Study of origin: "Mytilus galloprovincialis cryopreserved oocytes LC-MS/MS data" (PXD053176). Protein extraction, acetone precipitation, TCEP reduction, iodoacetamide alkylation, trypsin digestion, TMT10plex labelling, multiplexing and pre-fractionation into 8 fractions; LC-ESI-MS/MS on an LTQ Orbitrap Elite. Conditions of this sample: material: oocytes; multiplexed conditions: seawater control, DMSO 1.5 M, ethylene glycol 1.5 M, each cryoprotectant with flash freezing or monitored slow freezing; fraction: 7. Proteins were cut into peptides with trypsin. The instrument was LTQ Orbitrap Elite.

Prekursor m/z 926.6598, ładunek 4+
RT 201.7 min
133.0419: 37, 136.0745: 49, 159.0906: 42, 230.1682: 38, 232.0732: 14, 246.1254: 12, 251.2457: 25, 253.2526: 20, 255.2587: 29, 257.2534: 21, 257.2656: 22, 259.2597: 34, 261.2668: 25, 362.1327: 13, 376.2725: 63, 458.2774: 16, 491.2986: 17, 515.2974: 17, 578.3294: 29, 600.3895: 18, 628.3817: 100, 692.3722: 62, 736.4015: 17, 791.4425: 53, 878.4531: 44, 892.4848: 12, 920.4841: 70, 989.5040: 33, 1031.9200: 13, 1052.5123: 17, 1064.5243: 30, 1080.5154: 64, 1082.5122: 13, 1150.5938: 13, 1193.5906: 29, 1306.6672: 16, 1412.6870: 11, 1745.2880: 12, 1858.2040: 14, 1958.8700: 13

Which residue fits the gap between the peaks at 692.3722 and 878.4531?
The difference is 186.0809, which corresponds to tryptophan (W), residue mass 186.0793.

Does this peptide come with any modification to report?
The answer is yes: a TMT 6/10/11-plex tag on the N-terminus, carbamidomethylation on C7, carbamidomethylation on C10, carbamidomethylation on C12, carbamidomethylation on C13, carbamidomethylation on C17 and a TMT 6/10/11-plex tag on K26.

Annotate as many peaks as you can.
y1 +K[+229.1629] (376.2725) | y2 +D (491.2986) | y3 +S (578.3294) | y4 +N (692.3722) | y5 +W (878.4531) | y6 +W (1064.5243) | b2 +[+229.1629]-LD (458.2774) | b3 +G (515.2974) | b4 +L (628.3817) | b5 +Y (791.4425) | b6 +E (920.4841) | b7 +C[+57.0215] (1080.5154) | b8 +I (1193.5906) | a4 (600.3895) | a6 (892.4848) | a7 (1052.5123) | int. C[+57.0215]A (232.0732) | imm C(cam) (133.0419) | imm Y (136.0745) | imm W (159.0906) | tag ion (230.1682)

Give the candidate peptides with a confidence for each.
[+229.1629]-LDGLYEC[+57.0215]ILC[+57.0215]AC[+57.0215]C[+57.0215]STSC[+57.0215]PSYWWNSDK[+229.1629] (99%)

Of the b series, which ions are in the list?
b2, b3, b4, b5, b6, b7 and b8.

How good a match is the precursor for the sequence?
The calculated value is m/z 926.6655, and the resulting error is -6.1 ppm.